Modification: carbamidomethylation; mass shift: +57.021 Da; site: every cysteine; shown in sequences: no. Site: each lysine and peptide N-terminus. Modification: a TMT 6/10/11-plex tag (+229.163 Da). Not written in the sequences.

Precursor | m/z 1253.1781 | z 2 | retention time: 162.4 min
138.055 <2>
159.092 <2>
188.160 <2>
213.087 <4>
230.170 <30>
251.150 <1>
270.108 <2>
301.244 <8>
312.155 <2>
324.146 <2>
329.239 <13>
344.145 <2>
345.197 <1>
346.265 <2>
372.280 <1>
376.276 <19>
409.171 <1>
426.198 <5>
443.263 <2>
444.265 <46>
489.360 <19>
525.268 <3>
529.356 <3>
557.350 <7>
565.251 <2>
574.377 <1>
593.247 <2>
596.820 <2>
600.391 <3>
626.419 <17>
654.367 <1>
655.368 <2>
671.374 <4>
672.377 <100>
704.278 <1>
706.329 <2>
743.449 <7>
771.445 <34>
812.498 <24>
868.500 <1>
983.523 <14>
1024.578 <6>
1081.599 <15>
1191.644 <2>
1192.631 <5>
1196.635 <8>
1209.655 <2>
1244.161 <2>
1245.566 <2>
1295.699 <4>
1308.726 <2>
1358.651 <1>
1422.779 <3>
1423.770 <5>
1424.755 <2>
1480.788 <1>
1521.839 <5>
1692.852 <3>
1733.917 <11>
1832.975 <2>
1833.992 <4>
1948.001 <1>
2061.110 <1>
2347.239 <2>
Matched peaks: 376.276: y1, 489.360: y2, 626.419: y3, 812.498: y4, 1024.578: y6, 1081.599: y7, 1209.655: y8, 1308.726: y9, 1422.779: y10, 1521.839: y11, 1733.917: y13, 1832.975: y14, 1948.001: y15, 2061.110: y16, 329.239: b1, 444.265: b2, 557.350: b3, 672.377: b4, 771.445: b5, 868.500: b6, 983.523: b7, 1196.635: b9, 1295.699: b10, 1423.770: b11, 1480.788: b12, 1692.852: b14, 1191.644: y8-H2O, 1192.631: y8-NH3, 654.367: b4-H2O, 301.244: a1, 529.356: a3, 743.449: a5, 1244.161: p-NH3^2+, 213.087: internal-PD, 251.150: internal-HL, 270.108: internal-GPD, 312.155: internal-DVP, 324.146: internal-WH, 344.145: internal-DID, 426.198: internal-PDVN, 525.268: internal-PDVNV, 159.092: Imm-W, 230.170: whole tag, 655.368: b4-H2O isotope, 1833.992: y14 isotope
Peptide: VDIDVPDVNVQGPDWHLK as its M+1 isotope - 90%
Formula: C108[13C]8H180N26[15N]2O33
Theoretical neutral mass: 2503.3477 Da
Intensity explained: 92%
Bond coverage: 16 of 17
Stretches of unproven order: P13-D14

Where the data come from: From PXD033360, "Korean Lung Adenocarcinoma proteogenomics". Organism of origin: Homo sapiens. Conditions of this sample: material: lung tissue; clinical group: never-smoker lung adenocarcinoma without EGFR or ALK alteration; extract: tryptic peptides, high-pH reversed-phase fraction, global proteome; fraction: 13. enzyme=trypsin. These are HCD spectra acquired on Q Exactive.